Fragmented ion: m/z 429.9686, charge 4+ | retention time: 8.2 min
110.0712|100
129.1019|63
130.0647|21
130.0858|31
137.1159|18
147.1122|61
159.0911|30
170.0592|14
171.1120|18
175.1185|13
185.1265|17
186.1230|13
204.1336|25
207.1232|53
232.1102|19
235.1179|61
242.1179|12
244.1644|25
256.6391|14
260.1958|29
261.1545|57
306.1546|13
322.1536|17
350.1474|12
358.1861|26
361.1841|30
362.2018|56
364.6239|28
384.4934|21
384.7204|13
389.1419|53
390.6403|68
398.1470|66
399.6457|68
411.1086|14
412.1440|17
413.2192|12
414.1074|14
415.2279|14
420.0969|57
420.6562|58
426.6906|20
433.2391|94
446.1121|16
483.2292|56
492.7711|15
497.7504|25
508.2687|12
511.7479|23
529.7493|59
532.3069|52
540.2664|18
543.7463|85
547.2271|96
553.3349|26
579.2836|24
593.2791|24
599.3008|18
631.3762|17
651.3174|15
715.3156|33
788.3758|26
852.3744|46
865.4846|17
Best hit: M(+15.99)RQDPAHPHVVATGGK, 99%
Molecular formula: C72H117N25O22S
Matched intensity: 49%
Backbone bonds with an ion: 11 of 15
Species: Homo sapiens
Measured neutral mass: 1715.845 Da
Order not shown by the fragments: M1-D4, P5-A6
Matched peaks:
  110.07 immonium H
  129.10 y1-H2O
  130.09 y1-NH3
  147.11 y1
  186.12 y2-H2O
  204.13 y2
  261.15 y3
  306.15 internal-PAH
  362.20 y4
  384.72 y8^2+
  415.23 y5-H2O
  426.69 b7^2+
  433.24 y5
  483.23 b4-CH4SO
  492.77 y10-H2O^2+
  532.31 y6
  540.27 internal-PAHPH
  543.75 b9^2+
  547.23 b4
  593.28 b10^2+
  631.38 y7
  651.32 b6-CH4SO
  715.32 b6
  788.38 b7-CH4SO
  852.37 b7
  865.48 y9

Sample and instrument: Sample: Homo sapiens. Sample conditions: strain: HEK293; material: cells; extract: total proteome; method: SILAC labelling; fraction: 14. Protease: trypsin. The peptide ions were fragmented by HCD.